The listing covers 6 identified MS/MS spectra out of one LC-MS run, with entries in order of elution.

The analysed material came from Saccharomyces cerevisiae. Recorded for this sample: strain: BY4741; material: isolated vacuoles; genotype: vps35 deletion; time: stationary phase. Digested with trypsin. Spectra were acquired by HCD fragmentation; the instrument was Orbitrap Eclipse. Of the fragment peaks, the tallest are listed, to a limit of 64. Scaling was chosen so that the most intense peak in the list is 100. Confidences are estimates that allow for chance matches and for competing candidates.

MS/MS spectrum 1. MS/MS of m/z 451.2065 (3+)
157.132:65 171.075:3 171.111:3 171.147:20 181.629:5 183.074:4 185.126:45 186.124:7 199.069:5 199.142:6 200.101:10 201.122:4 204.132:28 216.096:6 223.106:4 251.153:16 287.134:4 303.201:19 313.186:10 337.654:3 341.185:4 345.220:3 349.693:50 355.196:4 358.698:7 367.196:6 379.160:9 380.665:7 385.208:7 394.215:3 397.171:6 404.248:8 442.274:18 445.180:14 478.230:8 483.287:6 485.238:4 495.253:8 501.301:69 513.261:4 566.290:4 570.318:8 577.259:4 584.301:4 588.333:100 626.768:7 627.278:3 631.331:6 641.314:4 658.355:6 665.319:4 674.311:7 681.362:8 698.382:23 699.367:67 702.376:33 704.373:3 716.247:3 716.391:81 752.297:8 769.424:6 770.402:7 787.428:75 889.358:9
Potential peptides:
1. VSYIHNDSC(cam)TR - 85%
2. other - 15%
Elemental formula: C55H86N18O20S
Precursor error: -0.7 ppm
Backbone bonds with an ion: 3 of 10
Source protein: mRNA-capping enzyme subunit beta (CET1, O13297)
Protein's organism: Saccharomyces cerevisiae
Measured neutral mass: 1350.598 Da
Explained peaks: y6 at 752.297, y7 at 889.358, y7++ at 445.180, y10++ at 626.768
Apparently also in the isolation window: LAQSPTVGK (2+, m/z 450.76): b2 at 185.126, y2 at 204.132, y3 at 303.201, b3 at 313.186, y4 at 404.248, y5 at 501.301, y6 at 588.333, y7 at 716.391, y8 at 787.428

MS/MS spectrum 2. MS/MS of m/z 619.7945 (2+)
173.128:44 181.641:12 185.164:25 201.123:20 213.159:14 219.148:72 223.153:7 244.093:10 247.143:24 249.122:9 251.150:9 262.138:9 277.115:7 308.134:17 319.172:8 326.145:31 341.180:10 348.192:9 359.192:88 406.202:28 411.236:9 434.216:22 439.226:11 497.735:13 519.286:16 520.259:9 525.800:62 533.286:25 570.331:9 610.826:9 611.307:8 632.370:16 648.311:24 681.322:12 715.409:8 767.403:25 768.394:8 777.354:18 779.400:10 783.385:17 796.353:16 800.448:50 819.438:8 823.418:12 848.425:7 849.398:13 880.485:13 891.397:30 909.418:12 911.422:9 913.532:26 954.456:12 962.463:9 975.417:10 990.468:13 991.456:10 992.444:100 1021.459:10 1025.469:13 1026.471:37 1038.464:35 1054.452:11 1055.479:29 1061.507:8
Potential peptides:
1. IADC(cam)M(ox)LISGSR - 90%
Elemental formula: C49H87N15O18S2
Precursor error: -4.1 ppm
Backbone bonds with an ion: 6 of 10
Source protein: Calcium-transporting ATPase 2 (PMC1, P38929)
Protein's organism: Saccharomyces cerevisiae
Measured neutral mass: 1237.574 Da
Explained peaks: y3 at 319.172, y4 at 406.202, y5 at 519.286, y6 at 632.370, y7 at 779.400, y9 at 1054.452, y7-CH4SO at 715.409, y9-CH4SO at 990.468
Apparently also in the isolation window: TSHLSLQIPDK (2+, m/z 619.84): y2 at 262.138, b3 at 326.145, y3 at 359.192, b4 at 439.226, b7 at 767.403, y7 at 800.448, b8 at 880.485, y8 at 913.532

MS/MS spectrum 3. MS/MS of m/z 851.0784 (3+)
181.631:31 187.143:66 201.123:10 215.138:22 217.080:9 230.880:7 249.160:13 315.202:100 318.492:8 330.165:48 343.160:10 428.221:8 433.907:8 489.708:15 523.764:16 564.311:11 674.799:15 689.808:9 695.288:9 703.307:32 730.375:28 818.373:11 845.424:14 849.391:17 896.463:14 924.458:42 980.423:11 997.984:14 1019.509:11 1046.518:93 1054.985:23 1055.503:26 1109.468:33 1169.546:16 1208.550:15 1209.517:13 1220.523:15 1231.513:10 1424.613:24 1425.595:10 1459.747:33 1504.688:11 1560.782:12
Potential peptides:
1. TIDLNM(ox)GTETPLTENHENPIPAK - 90%
Elemental formula: C108H175N29O40S
Precursor error: -5.4 ppm
Backbone bonds with an ion: 7 of 22
Source protein: Lipid droplet organization protein LDO45 (LDO45, P40218)
Protein's organism: Saccharomyces cerevisiae
Measured neutral mass: 2550.213 Da
Explained peaks: y3 at 315.202, y13 at 1459.747, y13++ at 730.375, y15++ at 845.424, y17++ at 924.458, y18++ at 997.984, b2 at 215.138, b3 at 330.165, y2-NH3 at 201.123, a2 at 187.143, int DLN at 343.160

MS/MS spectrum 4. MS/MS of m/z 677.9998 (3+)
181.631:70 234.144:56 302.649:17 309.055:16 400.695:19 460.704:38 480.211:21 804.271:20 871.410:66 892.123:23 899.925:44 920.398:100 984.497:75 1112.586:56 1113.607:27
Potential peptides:
1. DLRVEEEIKPLDDMDSK - 90%
Elemental formula: C85H142N22O33S
Precursor error: -2.7 ppm
Backbone bonds with an ion: 5 of 16
Source protein: Choline transporter (HNM1, P19807)
Protein's organism: Saccharomyces cerevisiae
Measured neutral mass: 2030.978 Da
Explained peaks: y2 at 234.144, y4 at 480.211, y8 at 920.398, y8++ at 460.704, b7 at 871.410, b8 at 984.497, b9 at 1112.586, b15++ at 899.925

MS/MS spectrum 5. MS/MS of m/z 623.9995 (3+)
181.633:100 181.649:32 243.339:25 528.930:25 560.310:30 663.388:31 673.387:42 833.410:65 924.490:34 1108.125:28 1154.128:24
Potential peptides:
1. TLHPTLFNLC(cam)IDIANK - 90%
Elemental formula: C84H136N22O24S
Precursor error: -2.8 ppm
Backbone bonds with an ion: 5 of 15
Source protein: Sterol esterase TGL1 (TGL1, P34163)
Protein's organism: Saccharomyces cerevisiae
Measured neutral mass: 1868.977 Da
Explained peaks: y5 at 560.310, y6 at 673.387, y7 at 833.410, b6 at 663.388, b8 at 924.490

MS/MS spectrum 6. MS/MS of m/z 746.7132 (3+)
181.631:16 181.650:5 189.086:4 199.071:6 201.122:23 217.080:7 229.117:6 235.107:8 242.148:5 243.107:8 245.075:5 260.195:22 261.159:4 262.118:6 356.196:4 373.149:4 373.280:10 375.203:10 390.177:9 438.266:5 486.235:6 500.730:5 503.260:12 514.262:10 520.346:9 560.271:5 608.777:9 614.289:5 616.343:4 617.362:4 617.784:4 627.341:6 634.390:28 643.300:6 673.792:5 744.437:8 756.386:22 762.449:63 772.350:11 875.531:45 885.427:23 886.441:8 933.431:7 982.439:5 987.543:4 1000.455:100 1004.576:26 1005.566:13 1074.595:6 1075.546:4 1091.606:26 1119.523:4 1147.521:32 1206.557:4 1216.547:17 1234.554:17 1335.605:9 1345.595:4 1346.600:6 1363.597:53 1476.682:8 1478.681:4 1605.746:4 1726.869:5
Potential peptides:
1. DLERLEEDFSEIQNFIIK - 99%
Elemental formula: C100H156N24O34
Precursor error: -1.7 ppm
Backbone bonds with an ion: 14 of 17
Source protein: Vacuolar transporter chaperone complex subunit 2 (VTC2, P43585)
Protein's organism: Saccharomyces cerevisiae
Measured neutral mass: 2237.118 Da
Explained peaks: y2 at 260.195, y3 at 373.280, y4 at 520.346, y5 at 634.390, y6 at 762.449, y7 at 875.531, y7++ at 438.266, y8 at 1004.576, y9 at 1091.606, b2 at 229.117, b4 at 514.262, b5 at 627.341, b6 at 756.386, b7 at 885.427, b8 at 1000.455, b8++ at 500.730, b9 at 1147.521, b10 at 1234.554, b10++ at 617.784, b11 at 1363.597, b12 at 1476.682, b15++ at 933.431, y5-NH3 at 617.362, y8-NH3 at 987.543, b8-H2O at 982.439, b10-H2O at 1216.547, b10-H2O++ at 608.777, b11-H2O at 1345.595, b11-NH3++ at 673.792, a2 at 201.122, a9 at 1119.523, a10 at 1206.557, a11 at 1335.605, int SE-CO at 189.086, int SE-H2O at 199.071, int SE at 217.080, int FS at 235.107, int IQ at 242.148, int QN at 243.107, int ED at 245.075, int FI at 261.159, int NF at 262.118, int NFI at 375.203, int QNF at 390.177, int IQNF at 503.260, b11-H2O isotope at 1346.600